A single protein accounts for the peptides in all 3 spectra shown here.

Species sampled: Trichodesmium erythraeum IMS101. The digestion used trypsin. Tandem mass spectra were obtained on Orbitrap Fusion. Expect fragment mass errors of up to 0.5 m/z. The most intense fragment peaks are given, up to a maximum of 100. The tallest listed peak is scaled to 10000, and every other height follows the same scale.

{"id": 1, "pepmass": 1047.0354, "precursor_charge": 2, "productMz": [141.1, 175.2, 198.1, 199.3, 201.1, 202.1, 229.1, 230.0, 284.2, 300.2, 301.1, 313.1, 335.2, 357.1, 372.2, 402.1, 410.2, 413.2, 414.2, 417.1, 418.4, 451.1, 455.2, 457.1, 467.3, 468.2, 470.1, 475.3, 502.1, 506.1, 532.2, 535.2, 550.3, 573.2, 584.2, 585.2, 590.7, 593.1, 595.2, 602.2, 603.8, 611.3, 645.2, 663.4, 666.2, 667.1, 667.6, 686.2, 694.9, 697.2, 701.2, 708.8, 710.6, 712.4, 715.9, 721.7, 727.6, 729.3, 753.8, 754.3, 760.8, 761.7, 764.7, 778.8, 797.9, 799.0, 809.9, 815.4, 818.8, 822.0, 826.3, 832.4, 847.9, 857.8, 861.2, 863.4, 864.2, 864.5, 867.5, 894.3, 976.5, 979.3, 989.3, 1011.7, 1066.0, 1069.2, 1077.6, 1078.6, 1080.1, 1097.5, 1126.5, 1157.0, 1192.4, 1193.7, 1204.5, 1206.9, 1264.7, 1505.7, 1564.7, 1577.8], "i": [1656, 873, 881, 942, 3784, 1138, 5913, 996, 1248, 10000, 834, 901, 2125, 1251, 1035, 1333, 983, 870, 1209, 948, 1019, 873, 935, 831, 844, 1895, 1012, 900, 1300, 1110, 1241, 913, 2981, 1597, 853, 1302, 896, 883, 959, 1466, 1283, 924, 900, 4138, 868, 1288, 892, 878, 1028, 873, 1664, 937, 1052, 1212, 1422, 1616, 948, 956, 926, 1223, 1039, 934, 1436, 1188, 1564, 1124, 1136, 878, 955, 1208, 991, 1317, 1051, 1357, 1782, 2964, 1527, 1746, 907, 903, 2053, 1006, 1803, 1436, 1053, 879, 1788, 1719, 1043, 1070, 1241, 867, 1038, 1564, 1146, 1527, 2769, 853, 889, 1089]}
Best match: DIAVTNSEADTISILTNTSK
Confidence: 99%
Not ruled out: n/a
Peak annotations: 300.2 is b3, 229.1 is b2, 663.4 is y6, 201.1 is a2, 550.3 is y5, 863.4 is y8, 335.2 is y3, 976.5 is y9, 1077.6 is y10, 701.2 is b7, 532.2 is y5-H2O, 847.9 is y16^2

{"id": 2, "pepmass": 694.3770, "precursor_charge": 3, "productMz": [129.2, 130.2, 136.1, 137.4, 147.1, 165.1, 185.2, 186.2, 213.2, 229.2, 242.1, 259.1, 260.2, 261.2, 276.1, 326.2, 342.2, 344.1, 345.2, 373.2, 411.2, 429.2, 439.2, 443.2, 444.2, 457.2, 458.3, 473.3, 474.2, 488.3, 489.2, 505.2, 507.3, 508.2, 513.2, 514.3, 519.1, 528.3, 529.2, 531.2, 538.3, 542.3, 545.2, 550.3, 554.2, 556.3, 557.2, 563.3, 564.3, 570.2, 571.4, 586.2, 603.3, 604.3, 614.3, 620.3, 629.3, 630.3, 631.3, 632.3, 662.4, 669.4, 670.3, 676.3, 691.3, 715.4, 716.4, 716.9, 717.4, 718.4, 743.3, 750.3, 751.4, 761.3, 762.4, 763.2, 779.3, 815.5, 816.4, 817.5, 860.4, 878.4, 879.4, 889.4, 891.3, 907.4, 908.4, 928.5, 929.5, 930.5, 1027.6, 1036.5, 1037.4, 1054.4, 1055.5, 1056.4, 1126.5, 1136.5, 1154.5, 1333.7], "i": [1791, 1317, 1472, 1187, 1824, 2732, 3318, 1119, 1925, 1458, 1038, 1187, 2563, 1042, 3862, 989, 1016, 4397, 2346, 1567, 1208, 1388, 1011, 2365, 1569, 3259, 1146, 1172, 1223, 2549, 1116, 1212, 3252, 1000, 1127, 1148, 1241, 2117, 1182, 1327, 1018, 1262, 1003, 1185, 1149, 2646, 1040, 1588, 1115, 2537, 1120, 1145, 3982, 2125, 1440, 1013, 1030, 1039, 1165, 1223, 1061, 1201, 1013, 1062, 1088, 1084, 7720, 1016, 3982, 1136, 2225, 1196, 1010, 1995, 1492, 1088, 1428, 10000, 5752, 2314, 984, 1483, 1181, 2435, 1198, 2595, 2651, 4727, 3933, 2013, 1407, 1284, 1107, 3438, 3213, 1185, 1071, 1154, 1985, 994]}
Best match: FQTDKEGTFVLVLDDLLK
Confidence: 99%
Not ruled out: n/a
Peak annotations: 815.5 is y7, 716.4 is y6, 816.4 is y7 iso1, 928.5 is y8, 603.3 is y5, 276.1 is b2, 1054.4 is b9, 907.4 is b8, 260.2 is y2, 488.3 is y4, 147.1 is y1, 373.2 is y3, 1027.6 is y9, 474.2 is b4-H2O, 259.1 is b2-NH3, 514.3 is y9^2, 489.2 is y4 iso1, 620.3 is b5

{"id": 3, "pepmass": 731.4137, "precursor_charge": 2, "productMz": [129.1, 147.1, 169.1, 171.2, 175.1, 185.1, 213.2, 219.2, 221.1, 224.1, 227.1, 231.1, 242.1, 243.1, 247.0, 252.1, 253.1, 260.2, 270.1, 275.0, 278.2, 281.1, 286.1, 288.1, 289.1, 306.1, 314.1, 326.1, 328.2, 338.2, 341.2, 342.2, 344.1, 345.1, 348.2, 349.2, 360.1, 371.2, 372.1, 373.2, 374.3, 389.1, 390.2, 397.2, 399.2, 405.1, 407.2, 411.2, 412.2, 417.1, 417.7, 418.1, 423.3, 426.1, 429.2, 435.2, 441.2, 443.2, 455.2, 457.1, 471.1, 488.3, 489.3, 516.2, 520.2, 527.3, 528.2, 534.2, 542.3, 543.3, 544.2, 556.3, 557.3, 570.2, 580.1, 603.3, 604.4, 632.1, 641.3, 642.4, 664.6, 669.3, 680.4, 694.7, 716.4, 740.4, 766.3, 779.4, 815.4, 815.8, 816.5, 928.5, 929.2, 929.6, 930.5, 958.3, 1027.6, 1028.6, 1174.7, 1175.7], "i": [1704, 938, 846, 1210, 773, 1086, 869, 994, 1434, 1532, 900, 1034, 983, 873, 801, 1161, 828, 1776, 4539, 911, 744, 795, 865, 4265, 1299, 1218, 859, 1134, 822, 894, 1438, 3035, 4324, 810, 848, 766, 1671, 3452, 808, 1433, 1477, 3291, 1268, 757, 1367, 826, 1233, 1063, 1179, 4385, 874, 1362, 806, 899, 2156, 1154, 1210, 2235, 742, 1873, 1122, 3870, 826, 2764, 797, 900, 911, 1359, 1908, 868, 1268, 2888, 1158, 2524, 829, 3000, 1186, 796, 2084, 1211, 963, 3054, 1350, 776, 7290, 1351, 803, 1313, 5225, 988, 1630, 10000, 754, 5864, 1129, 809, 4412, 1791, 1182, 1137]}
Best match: EGTFVLVLDDLLK
Confidence: 99%
Not ruled out: n/a
Peak annotations: 928.5 is y8, 716.4 is y6, 815.4 is y7, 270.1 is b3-H2O, 1027.6 is y9, 417.1 is b4-H2O, 288.1 is b3, 488.3 is y4, 603.3 is y5, 516.2 is b5-H2O, 1028.6 is y9 iso1, 260.2 is y2, 129.1 is y1-H2O, 373.2 is y3, 534.2 is b5, 407.2 is a4, 604.4 is y5 iso1, 1174.7 is y10, 435.2 is b4, 147.1 is y1, 169.1 is b2-H2O, 489.3 is y4 iso1

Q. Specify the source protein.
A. Na-Ca exchanger/integrin-beta4 (Tery_0666, Q118G9).

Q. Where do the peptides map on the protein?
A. DIAVTNSEADTISILTNTSK (525-544), FQTDKEGTFVLVLDDLLK (817-834), EGTFVLVLDDLLK (822-834).

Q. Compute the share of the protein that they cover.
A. The sequence coverage is 38 of 891 residues, equal to 4%.